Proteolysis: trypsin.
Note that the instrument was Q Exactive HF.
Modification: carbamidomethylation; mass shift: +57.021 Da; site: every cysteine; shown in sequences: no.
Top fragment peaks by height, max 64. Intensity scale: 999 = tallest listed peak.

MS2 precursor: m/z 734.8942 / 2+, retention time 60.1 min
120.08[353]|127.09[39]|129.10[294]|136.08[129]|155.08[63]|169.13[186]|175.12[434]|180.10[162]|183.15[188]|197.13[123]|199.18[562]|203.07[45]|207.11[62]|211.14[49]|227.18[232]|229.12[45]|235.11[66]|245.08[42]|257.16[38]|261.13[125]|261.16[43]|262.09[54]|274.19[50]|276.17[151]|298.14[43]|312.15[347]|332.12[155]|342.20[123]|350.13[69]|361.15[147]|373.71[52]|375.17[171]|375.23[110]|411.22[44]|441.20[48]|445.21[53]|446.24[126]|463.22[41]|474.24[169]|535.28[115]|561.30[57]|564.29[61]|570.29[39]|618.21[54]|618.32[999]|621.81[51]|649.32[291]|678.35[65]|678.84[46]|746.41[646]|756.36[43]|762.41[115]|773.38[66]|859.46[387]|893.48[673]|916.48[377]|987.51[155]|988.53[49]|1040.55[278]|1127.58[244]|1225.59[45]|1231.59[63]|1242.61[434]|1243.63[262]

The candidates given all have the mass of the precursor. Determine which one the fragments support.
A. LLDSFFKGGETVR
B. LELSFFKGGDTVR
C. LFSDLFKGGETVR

Candidate A: LLDSFFKGGETVR. Matched fragment ions of the b and y series: 16 for A, 4 for B and 11 for C.

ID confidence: high, 99%
Peak labels:
y_1	175.12
y_2	274.19
y_3	375.23
y_5	561.30
y_6	618.32
y_7	746.41
y_7 2+	373.71
y_8	893.48
y_9	1040.55
y_10	1127.58
y_10 2+	564.29
y_11	1242.61
y_11 2+	621.81
y_12 2+	678.35
b_2	227.18
b_3	342.20
y_2-NH3	257.16
y_11-NH3	1225.59
b_4-H2O	411.22
a_2	199.18
int DS	203.07
int SF-CO	207.11
int LD	229.12
int SF	235.11
int FK	276.17
int DSF-H2O	332.12
int DSF	350.13
int LDSF	463.22
imm. F	120.08